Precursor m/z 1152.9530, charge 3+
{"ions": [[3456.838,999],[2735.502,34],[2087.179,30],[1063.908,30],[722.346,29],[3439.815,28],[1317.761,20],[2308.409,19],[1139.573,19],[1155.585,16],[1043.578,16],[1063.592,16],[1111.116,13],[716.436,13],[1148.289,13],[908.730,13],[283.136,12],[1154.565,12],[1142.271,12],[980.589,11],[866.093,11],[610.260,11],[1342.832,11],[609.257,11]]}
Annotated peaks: y9 (980.59), y12 +HSL (1317.76), y20++ (1111.12), y26 (2735.50), b6 (609.26), b7 +L (722.35), precursor (3456.84)
Candidate sequences:
  [Gln->pyro-Glu]-QASPQNLGSSGLLHPQMSPLLHSLVGQHILSVK (0.60)
  other (0.40)
Precursor neutral mass: 3455.837 Da

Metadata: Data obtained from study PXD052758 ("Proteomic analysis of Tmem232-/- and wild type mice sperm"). Species sampled: Mus musculus. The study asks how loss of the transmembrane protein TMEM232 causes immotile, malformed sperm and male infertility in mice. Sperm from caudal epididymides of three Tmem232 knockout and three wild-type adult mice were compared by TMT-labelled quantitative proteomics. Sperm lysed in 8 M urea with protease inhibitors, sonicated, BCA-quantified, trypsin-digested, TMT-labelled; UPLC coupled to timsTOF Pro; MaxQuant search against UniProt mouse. Sample details: material: sperm from caudal epididymis; time: 8 weeks old; multiplexed genotypes: Tmem232 knockout and wild type. Protease used: trypsin. Recorded on timsTOF Pro. Multiply charged fragments may be listed at their singly charged m/z, since the data were charge-deconvoluted.